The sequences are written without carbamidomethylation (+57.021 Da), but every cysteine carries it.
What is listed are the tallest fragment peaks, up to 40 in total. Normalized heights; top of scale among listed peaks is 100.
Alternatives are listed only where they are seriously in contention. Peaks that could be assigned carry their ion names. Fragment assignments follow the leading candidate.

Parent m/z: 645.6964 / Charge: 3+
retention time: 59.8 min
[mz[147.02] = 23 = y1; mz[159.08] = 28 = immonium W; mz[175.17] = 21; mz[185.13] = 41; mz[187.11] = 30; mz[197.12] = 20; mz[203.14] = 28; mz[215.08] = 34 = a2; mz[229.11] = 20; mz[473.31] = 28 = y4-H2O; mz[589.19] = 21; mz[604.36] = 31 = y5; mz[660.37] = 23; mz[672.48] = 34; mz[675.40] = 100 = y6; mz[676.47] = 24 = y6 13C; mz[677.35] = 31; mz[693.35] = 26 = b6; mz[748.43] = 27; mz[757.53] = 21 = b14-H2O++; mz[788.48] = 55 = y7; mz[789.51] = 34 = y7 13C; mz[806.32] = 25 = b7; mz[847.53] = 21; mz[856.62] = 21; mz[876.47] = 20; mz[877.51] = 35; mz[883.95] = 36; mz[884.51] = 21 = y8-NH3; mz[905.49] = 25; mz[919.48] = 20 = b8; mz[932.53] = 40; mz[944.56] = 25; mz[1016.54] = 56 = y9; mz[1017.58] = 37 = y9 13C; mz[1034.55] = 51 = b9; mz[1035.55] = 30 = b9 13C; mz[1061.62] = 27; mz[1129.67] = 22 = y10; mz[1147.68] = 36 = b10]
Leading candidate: EINAHQLIDLIALSAWK (0.99)
PTMs: none | Calculated mass: 1934.0625 Da | Mass error: +2.5 ppm | Protein match: Vitamin B12-dependent ribonucleotide reductase (Nmar_1627, A9A645) | Species: Nitrosopumilus maritimus

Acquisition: Sample source (organism): Nitrosopumilus maritimus SCM1. Sample details: strain: SCM1; material: whole cells; medium: trace metal clean medium with 1 mM ammonia. Digestion was done with trypsin. The measurements were made on Orbitrap Fusion. MS2 resolution: low (0.5 m/z tolerance).